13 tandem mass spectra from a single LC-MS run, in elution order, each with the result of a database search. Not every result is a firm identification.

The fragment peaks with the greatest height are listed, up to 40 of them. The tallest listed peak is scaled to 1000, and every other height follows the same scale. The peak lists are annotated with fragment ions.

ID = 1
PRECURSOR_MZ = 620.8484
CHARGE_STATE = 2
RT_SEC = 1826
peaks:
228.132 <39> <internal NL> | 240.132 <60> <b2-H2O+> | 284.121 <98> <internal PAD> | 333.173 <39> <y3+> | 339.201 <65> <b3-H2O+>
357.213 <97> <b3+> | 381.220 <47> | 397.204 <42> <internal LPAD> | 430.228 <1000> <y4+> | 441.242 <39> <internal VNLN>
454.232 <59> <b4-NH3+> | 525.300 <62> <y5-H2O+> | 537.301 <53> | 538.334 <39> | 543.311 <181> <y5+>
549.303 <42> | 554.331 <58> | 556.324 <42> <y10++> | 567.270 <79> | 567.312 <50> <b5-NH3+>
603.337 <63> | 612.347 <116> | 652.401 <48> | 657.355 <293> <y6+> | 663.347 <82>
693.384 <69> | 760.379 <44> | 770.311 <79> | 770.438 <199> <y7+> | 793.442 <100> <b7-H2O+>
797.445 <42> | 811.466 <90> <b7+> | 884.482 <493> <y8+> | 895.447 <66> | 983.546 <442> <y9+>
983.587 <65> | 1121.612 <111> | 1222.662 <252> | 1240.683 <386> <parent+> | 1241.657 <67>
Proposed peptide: EKVNLNLPADK (99%)
Modified residues: none | Share of listed intensity explained: 73% | Backbone bonds with an ion: 8 of 10

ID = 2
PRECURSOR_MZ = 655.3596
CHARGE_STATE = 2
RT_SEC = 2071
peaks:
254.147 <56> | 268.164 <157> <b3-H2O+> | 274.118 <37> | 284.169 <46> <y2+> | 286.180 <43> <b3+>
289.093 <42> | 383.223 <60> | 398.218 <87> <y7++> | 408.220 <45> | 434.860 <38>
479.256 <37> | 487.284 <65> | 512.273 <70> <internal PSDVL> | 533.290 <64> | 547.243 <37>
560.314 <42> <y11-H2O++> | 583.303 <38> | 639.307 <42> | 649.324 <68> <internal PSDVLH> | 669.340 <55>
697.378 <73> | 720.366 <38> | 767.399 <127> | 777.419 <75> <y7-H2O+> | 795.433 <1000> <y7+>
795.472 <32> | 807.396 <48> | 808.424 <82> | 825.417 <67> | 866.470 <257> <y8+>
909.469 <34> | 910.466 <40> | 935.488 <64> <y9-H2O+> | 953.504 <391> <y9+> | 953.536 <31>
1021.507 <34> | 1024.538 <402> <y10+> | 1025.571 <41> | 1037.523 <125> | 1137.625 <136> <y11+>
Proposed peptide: ATLASAPSDVLHK (99%)
Modified residues: none | Share of listed intensity explained: 67% | Backbone bonds with an ion: 6 of 12

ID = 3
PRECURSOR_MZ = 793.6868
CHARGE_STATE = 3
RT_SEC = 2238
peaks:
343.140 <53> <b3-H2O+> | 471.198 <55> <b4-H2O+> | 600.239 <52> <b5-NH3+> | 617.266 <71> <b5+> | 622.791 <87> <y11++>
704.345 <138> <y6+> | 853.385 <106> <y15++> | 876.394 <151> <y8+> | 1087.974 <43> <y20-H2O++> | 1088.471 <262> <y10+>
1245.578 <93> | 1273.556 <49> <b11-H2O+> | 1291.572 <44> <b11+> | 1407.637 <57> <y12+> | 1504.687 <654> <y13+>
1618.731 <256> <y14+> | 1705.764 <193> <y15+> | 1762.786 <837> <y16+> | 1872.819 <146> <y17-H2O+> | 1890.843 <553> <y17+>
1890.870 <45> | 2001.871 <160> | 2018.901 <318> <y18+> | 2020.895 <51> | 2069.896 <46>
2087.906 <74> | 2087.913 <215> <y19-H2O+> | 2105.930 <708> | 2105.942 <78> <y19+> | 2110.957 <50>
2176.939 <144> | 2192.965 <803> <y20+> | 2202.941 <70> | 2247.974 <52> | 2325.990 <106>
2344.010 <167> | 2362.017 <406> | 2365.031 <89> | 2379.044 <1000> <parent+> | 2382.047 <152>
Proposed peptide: WSSQQGSNPYRPDGDGTWANR (99%)
Modified residues: none | Share of listed intensity explained: 72% | Backbone bonds with an ion: 13 of 20

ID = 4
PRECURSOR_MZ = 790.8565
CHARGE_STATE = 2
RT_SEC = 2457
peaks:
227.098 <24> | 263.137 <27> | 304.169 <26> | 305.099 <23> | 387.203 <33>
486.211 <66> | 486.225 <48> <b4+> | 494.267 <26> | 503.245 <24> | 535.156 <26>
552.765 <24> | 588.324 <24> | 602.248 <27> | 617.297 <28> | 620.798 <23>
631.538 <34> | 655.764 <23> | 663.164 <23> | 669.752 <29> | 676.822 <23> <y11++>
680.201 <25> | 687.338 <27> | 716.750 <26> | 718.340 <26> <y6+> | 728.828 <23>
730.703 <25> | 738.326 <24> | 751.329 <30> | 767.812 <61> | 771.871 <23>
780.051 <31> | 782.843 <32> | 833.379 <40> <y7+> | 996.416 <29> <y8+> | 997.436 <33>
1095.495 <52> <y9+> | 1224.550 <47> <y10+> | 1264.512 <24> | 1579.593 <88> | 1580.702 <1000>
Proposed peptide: (+42.01)-ADKEVYDDAVEER (90%)
Modified residues: acetylation on the N-terminus | Share of listed intensity explained: 12% | Backbone bonds with an ion: 6 of 12

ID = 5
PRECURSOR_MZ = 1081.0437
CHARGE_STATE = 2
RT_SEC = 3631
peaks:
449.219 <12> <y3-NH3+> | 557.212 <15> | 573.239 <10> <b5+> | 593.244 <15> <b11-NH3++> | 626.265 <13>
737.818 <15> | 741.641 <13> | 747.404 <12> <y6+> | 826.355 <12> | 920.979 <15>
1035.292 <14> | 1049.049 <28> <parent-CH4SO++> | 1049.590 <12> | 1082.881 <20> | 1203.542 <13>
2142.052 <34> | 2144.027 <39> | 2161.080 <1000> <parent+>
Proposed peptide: GTYHNPM(+15.99)AVSQVLPALYQR (60%)

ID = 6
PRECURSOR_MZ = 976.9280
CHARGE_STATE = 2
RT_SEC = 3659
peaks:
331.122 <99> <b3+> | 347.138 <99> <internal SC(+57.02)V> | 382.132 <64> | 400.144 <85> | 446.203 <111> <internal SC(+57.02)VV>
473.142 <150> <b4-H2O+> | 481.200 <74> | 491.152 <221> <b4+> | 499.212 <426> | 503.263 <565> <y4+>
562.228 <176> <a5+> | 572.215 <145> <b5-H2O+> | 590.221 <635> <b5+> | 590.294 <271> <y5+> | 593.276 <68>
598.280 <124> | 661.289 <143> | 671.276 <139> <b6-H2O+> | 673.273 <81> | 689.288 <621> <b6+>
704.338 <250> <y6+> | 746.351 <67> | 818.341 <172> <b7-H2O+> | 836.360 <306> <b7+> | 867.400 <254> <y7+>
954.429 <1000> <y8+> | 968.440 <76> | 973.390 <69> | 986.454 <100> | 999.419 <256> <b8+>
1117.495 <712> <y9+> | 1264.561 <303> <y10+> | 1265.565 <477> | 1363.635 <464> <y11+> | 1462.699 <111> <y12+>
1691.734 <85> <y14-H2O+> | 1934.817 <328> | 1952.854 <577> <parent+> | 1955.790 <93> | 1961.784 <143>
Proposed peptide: DQSC(+57.02)VVFYSYNSPC(+57.02)VK (99%)
Modified residues: carbamidomethylation on C4 and carbamidomethylation on C14 | Share of listed intensity explained: 76% | Backbone bonds with an ion: 10 of 15

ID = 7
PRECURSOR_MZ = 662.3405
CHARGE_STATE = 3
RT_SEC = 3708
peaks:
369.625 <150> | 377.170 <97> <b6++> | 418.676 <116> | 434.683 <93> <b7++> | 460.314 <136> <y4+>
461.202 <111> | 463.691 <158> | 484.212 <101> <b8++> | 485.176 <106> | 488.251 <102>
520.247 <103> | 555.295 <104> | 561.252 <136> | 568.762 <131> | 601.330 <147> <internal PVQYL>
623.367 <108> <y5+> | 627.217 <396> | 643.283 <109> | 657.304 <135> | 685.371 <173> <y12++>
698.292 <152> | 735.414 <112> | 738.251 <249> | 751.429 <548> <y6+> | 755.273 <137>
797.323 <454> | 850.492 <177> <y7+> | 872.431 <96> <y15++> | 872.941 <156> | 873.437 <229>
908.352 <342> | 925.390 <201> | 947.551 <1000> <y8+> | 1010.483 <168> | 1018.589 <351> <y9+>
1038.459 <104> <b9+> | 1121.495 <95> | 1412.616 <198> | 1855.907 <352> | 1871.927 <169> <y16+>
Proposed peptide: LQC(+57.02)DVHDVAPVQYLTVK (99%)
Modified residues: carbamidomethylation on C3 | Share of listed intensity explained: 41% | Backbone bonds with an ion: 11 of 16

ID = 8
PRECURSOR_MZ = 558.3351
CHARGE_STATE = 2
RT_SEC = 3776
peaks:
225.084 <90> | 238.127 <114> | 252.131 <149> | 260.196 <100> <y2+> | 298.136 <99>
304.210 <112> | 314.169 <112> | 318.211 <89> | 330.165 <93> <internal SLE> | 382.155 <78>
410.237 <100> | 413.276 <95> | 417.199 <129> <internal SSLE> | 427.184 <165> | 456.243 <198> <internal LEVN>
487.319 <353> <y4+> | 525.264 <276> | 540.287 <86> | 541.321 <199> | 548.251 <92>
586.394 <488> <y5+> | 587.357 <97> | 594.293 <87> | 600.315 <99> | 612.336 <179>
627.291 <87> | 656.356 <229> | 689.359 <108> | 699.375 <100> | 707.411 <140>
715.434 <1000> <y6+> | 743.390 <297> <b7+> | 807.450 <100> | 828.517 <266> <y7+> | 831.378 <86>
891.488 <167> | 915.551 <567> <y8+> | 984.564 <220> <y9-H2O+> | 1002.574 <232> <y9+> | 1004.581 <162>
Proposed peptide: LSSLEVNLLK (99%)
Modified residues: none | Share of listed intensity explained: 53% | Backbone bonds with an ion: 8 of 9

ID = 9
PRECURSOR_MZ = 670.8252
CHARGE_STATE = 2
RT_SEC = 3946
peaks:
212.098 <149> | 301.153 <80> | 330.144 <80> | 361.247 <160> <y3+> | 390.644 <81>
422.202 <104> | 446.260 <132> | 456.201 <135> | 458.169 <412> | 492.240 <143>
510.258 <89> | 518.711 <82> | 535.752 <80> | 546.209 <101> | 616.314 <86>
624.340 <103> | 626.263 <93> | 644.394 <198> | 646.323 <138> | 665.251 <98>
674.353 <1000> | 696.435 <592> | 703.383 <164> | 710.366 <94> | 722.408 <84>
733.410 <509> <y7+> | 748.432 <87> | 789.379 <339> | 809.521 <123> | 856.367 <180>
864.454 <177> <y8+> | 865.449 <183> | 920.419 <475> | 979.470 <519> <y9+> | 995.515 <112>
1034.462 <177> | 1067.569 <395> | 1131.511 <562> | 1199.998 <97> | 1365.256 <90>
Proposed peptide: FDVDMDGTVTLK (90%)
Modified residues: none | Share of listed intensity explained: 16% | Backbone bonds with an ion: 4 of 11

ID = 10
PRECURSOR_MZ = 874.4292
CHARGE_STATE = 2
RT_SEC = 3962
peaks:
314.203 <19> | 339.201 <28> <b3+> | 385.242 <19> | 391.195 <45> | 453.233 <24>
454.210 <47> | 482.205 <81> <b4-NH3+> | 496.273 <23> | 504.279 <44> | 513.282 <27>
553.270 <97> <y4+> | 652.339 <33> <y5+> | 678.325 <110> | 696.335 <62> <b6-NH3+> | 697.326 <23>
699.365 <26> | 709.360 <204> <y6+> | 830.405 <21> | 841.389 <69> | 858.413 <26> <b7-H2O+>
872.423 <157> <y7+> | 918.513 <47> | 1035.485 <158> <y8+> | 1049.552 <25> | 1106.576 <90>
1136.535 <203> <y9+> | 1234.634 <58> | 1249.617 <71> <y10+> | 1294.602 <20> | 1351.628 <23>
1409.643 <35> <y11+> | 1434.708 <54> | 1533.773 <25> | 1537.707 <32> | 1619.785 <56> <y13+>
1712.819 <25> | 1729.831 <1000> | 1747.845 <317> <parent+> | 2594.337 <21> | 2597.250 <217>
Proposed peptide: QPLC(+57.02)LTYYGVTYNR (99%)
Modified residues: carbamidomethylation on C4 | Share of listed intensity explained: 42% | Backbone bonds with an ion: 9 of 13

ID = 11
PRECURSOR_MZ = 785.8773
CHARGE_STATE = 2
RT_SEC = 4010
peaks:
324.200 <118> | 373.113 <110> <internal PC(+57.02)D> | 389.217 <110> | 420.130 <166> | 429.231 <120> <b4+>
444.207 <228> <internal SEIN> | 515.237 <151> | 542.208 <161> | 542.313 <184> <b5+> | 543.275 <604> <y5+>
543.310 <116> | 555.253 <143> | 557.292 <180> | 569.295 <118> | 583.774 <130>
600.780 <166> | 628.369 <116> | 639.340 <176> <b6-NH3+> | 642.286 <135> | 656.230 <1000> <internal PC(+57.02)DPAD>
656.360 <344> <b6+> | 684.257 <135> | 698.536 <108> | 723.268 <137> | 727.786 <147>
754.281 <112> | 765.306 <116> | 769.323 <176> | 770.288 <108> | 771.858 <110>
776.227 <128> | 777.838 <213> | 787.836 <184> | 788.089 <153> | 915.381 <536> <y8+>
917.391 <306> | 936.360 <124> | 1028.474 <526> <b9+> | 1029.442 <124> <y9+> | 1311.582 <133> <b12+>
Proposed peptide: LVSEINPC(+57.02)DPADLQ (90%)
Modified residues: carbamidomethylation on C8 | Share of listed intensity explained: 50% | Backbone bonds with an ion: 5 of 13

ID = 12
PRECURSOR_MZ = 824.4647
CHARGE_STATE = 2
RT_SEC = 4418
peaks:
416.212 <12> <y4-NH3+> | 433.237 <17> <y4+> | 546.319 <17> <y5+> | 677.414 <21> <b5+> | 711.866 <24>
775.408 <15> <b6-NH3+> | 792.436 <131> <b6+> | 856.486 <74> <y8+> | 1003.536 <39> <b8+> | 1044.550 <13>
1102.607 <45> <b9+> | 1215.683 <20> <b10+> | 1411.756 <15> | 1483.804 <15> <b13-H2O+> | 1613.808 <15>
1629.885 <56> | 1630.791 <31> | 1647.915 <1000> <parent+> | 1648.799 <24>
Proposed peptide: RFIFIDPNVLQSAK (90%)
Modified residues: none | Share of listed intensity explained: 89% | Backbone bonds with an ion: 5 of 13

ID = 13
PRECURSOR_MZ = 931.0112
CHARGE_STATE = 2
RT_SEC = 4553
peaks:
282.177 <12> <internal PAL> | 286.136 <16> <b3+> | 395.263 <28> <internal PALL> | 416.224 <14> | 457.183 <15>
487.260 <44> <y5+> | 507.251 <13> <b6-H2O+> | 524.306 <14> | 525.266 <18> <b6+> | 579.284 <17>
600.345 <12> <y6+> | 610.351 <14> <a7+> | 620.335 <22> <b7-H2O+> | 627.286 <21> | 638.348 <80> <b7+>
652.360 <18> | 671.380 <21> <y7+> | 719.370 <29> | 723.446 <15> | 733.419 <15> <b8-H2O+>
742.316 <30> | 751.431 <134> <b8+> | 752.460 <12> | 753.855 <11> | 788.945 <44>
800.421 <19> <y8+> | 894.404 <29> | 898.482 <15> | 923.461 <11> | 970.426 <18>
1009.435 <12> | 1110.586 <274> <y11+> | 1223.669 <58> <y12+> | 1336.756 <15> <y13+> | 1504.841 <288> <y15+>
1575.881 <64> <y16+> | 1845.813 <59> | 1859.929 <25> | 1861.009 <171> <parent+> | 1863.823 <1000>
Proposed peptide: EGVAPALLPNVEALPAGSR (98%)
Modified residues: none | Share of listed intensity explained: 48% | Backbone bonds with an ion: 9 of 18

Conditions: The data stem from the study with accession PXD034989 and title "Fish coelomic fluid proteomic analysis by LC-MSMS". Proteolysis: trypsin. Recorded on timsTOF Pro.